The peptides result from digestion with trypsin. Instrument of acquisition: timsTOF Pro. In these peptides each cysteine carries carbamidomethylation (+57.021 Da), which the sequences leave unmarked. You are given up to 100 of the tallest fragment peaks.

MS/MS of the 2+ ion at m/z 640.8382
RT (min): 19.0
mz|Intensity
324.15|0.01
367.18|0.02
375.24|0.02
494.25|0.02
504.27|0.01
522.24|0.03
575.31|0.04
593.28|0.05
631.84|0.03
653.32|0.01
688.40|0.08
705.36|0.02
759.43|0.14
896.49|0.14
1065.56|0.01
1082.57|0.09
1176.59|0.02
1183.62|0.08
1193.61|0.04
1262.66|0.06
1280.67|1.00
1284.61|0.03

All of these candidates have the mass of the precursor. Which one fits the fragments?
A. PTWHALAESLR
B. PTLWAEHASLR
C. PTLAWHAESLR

PTWHALAESLR, labeled A.

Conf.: 99%
Assigned peaks:
m/z 375.24: y3
m/z 504.27: y4
m/z 575.31: y5
m/z 688.40: y6
m/z 759.43: y7
m/z 896.49: y8
m/z 1082.57: y9
m/z 1183.62: y10
m/z 522.24: b4
m/z 593.28: b5
m/z 1065.56: y9-NH3
m/z 367.18: b3-H2O
m/z 494.25: a4
m/z 631.84: parent-H2O²⁺
m/z 1280.67: parent